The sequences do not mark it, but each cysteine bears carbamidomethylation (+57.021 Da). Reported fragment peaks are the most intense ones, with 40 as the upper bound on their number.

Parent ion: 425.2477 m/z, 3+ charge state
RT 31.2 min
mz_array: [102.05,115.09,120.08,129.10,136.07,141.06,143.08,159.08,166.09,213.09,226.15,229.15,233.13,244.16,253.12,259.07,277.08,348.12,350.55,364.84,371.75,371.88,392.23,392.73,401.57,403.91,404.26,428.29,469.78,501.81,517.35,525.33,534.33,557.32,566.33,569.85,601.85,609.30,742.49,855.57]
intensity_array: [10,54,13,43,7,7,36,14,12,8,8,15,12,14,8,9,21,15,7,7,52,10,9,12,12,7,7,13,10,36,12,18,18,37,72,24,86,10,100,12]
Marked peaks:
ion	m/z
y3 +KTR	404.26
y4 +L	517.35
y6 +PK	742.49
y6++	371.75
y7 +I	855.57
y7++	428.29
y8++ +M[Oxidation]	501.81
y9++ +E	566.33
y10++ +A	601.85
y10+++	401.57
b2 +AA	143.08
y9-CH4SO++	534.33
y9-H2O++	557.32
y10-CH4SO++	569.85
a2	115.09
precursor-CH4SO+++	403.91
int. PK	226.15
int. EM[Oxidation]-H2O	259.07
int. EM[Oxidation]	277.08
int. AEM[Oxidation]	348.12
E immonium	102.05
Proposed sequence: AAEM[Oxidation]IPKLKTR
Conf.: 99%
Modifications: oxidation on M4
Elemental formula: C55H100N16O16S
Monoisotopic mass: 1272.7224 Da
Precursor mass error: -0.9 ppm
Matched intensity: 73%
Protein match: Signal recognition particle 19 kDa protein (SRP19, P09132)
Position in protein: 108-118
Species: Homo sapiens
Precursor neutral mass: 1272.721 Da
Residues the ladder does not order: P6-K7, K9-R11

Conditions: In terms of species, the sample is from Homo sapiens. Fragmentation mode: HCD.